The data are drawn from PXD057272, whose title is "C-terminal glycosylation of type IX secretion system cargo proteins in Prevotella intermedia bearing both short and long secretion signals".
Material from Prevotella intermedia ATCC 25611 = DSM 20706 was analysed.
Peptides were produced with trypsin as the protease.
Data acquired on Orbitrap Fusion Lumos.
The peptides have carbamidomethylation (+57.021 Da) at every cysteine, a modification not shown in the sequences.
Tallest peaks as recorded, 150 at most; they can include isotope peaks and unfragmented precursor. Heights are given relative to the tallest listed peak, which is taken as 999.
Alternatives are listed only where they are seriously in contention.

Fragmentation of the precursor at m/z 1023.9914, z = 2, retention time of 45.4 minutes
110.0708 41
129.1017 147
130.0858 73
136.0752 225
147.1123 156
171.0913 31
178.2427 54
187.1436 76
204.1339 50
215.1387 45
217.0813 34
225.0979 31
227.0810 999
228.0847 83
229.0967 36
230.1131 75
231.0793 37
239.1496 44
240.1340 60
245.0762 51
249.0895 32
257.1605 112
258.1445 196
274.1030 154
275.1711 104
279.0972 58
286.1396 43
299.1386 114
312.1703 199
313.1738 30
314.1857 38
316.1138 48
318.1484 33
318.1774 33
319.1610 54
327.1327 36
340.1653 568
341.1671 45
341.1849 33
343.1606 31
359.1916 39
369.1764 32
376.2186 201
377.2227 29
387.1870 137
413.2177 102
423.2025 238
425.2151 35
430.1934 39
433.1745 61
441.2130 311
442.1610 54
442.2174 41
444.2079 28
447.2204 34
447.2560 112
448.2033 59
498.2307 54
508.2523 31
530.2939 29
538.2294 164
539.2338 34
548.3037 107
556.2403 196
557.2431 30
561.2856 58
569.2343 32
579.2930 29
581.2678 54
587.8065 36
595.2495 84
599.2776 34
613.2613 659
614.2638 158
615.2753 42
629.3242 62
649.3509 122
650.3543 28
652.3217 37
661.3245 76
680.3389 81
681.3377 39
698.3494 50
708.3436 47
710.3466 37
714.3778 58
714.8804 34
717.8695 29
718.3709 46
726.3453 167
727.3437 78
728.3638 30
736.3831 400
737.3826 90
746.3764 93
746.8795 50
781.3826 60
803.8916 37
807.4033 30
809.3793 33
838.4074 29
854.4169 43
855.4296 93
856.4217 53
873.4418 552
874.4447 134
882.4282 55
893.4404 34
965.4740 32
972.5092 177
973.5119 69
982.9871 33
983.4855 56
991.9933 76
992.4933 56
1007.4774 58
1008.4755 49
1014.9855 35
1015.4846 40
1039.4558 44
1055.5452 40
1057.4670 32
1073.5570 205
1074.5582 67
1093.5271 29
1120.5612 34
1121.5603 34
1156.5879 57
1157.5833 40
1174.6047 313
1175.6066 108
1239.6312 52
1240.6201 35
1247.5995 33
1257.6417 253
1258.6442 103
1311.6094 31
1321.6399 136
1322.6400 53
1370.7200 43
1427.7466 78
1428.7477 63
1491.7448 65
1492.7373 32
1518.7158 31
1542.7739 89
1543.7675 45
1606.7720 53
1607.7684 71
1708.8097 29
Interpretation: none found
Measured neutral mass: 2045.968 Da